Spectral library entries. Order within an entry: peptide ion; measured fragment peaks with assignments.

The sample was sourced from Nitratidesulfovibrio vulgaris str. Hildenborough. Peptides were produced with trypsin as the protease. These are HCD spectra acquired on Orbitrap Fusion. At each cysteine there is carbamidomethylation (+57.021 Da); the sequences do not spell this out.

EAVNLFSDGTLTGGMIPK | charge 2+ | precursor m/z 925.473
1) m/z 117.202 (I=0.09)
2) m/z 130.979 (I=0.09)
3) m/z 147.378 (I=0.09)
4) m/z 147.870 (I=0.10)
5) m/z 166.960 (I=0.10)
6) m/z 173.092 (I=0.10) "a2"
7) m/z 173.466 (I=0.10)
8) m/z 173.474 (I=0.94)
9) m/z 173.485 (I=0.77)
10) m/z 173.493 (I=0.14)
11) m/z 178.316 (I=0.09)
12) m/z 190.782 (I=0.10)
13) m/z 201.088 (I=0.15) "b2"
14) m/z 204.659 (I=0.11)
15) m/z 214.120 (I=0.35) "int. VN"
16) m/z 220.091 (I=0.10)
17) m/z 226.156 (I=0.09) "y2-H2O"
18) m/z 228.135 (I=0.25) "int. NL"
19) m/z 244.167 (I=1.00) "y2"
20) m/z 256.713 (I=0.10)
21) m/z 278.560 (I=0.11)
22) m/z 331.508 (I=0.14)
23) m/z 363.817 (I=0.10)
24) m/z 363.843 (I=0.09)
25) m/z 396.189 (I=0.15) "b4-H2O"
26) m/z 401.120 (I=0.10)
27) m/z 414.201 (I=0.10) "b4"
28) m/z 444.437 (I=0.09)
29) m/z 495.207 (I=0.13)
30) m/z 509.274 (I=0.32) "b5-H2O"
31) m/z 527.285 (I=0.27) "b5"
32) m/z 555.207 (I=0.09)
33) m/z 602.335 (I=0.15) "y6"
34) m/z 703.383 (I=0.11) "y7"
35) m/z 818.588 (I=0.09)
36) m/z 949.424 (I=0.10)
37) m/z 974.539 (I=0.30) "y10"
38) m/z 1089.568 (I=0.13) "y11"
39) m/z 1176.600 (I=0.73) "y12"
40) m/z 1323.667 (I=0.54) "y13"
Assignment confidence: 0.99

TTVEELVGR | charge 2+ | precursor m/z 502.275
1) m/z 129.103 (I=0.42) "int. VG-CO"
2) m/z 130.087 (I=0.24)
3) m/z 157.098 (I=0.13) "int. VG"
4) m/z 158.093 (I=0.03) "y1-NH3"
5) m/z 173.129 (I=0.10) "int. TV-CO"
6) m/z 173.478 (I=0.17)
7) m/z 175.109 (I=0.29) "a2"
8) m/z 175.120 (I=0.24) "y1"
9) m/z 185.093 (I=0.25) "b2-H2O"
10) m/z 201.124 (I=0.17) "int. TV"
11) m/z 203.103 (I=0.24) "b2"
12) m/z 212.141 (I=0.06)
13) m/z 227.086 (I=0.10)
14) m/z 229.119 (I=0.12) "int. VE"
15) m/z 232.141 (I=0.12) "y2"
16) m/z 254.097 (I=0.03)
17) m/z 260.042 (I=0.03)
18) m/z 272.108 (I=0.28)
19) m/z 284.161 (I=0.15) "b3-H2O"
20) m/z 299.064 (I=0.03)
21) m/z 331.210 (I=0.12) "y3"
22) m/z 358.163 (I=0.06) "int. VEE"
23) m/z 369.124 (I=0.15)
24) m/z 375.236 (I=0.42)
25) m/z 387.135 (I=0.40)
26) m/z 444.294 (I=0.24) "y4"
27) m/z 471.252 (I=0.03)
28) m/z 472.225 (I=0.07)
29) m/z 486.269 (I=0.07)
30) m/z 493.243 (I=0.03)
31) m/z 498.168 (I=0.06)
32) m/z 500.220 (I=0.09)
33) m/z 504.280 (I=0.50)
34) m/z 573.339 (I=0.49) "y5"
35) m/z 617.365 (I=0.40)
36) m/z 684.376 (I=0.10) "y6-H2O"
37) m/z 702.381 (I=1.00) "y6"
38) m/z 732.392 (I=0.67)
39) m/z 801.451 (I=0.87) "y7"
40) m/z 902.503 (I=0.07) "y8"
Assignment confidence: 0.99